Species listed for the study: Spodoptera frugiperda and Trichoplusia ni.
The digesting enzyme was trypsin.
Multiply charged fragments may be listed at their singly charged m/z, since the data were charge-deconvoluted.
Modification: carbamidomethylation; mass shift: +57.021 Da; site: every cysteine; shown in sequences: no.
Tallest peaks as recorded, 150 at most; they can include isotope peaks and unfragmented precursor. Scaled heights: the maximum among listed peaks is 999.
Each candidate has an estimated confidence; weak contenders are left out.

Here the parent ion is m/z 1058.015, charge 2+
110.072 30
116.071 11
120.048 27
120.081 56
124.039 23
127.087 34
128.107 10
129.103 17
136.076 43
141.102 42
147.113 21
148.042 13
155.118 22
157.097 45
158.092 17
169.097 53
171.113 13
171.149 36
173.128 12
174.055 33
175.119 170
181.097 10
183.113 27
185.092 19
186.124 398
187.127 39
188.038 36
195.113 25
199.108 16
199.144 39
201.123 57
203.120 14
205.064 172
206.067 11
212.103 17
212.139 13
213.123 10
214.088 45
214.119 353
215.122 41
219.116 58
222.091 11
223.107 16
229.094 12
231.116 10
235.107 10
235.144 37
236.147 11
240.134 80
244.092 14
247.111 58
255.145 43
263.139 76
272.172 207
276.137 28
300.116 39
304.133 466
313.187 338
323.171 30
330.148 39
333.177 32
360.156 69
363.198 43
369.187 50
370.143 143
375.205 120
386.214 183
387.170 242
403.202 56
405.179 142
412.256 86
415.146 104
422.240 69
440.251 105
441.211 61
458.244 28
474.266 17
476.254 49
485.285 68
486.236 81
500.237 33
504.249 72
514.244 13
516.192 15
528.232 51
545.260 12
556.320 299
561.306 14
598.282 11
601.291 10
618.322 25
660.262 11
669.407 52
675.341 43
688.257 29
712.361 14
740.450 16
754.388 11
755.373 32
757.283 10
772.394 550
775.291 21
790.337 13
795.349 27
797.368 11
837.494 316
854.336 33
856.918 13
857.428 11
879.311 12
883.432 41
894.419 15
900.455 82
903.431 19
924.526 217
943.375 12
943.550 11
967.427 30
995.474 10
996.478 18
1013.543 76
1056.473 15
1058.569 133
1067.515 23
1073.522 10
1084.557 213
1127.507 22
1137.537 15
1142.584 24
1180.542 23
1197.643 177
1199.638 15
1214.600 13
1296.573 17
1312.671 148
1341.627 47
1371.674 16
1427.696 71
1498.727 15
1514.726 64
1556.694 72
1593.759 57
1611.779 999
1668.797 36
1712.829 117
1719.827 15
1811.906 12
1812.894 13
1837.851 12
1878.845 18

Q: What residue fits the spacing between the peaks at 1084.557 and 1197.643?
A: The spacing of 113.086 matches leucine or isoleucine (L/I), whose residue mass is 113.084.

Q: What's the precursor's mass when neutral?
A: 2114.015 Da, which is the difference m/z − 1.00728 multiplied by 2.

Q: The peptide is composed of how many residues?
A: 20 residues long.

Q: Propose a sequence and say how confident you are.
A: VGM[+15.9949]VTPSDDLCSPAIAVNPR, secure, 99%

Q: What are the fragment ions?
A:
a2+ 129.103
internal-PA-CO 141.102
b2+ 157.097
y1-NH3+ 158.092
internal-PA 169.097
internal-AV 171.113
internal-VT-CO 173.128
y1+ 175.119
internal-TP-H2O 181.097
internal-VT-H2O 183.113
internal-PS 185.092
internal-VN-CO 186.124
internal-VN-CO isotope 187.127
internal-TP 199.108
internal-VT 201.123
internal-GM[+15.9949] 205.064
internal-GM[+15.9949] isotope 206.067
internal-NP 212.103
internal-VN 214.119
internal-VN isotope 215.122
internal-M[+15.9949]V-CO 219.116
b3-CH4SO+ 240.134
internal-M[+15.9949]V 247.111
y2-NH3+ 255.145
y2+ 272.172
a3+ 276.137
internal-PSD 300.116
b3+ 304.133
y3-NH3+ 369.187
a4+ 375.205
y3+ 386.214
b4+ 403.202
internal-GM[+15.9949]VT 405.179
internal-PSDD 415.146
b5-CH4SO+ 440.251
a5+ 476.254
y4+ 485.285
b5-H2O+ 486.236
b5+ 504.249
internal-PSDDL 528.232
y5+ 556.320
y6+ 669.407
internal-PSDDLC 688.257
y8+ 837.494
y16++ 856.918
y16++ isotope 857.428
y9+ 924.526
y10+ 1084.557
b11-CH4SO+ 1127.507
y11+ 1197.643
y12+ 1312.671
y13+ 1427.696
y14+ 1514.726
y15-H2O+ 1593.759
y15+ 1611.779
y16+ 1712.829
y17+ 1811.906
y17+ isotope 1812.894

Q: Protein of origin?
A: GRB10-interacting GYF protein 2 isoform X1 (LOC118265250, A0A9R0E7U9, Spodoptera frugiperda), residues 1519 to 1538; number of other genes with the same peptide: 2.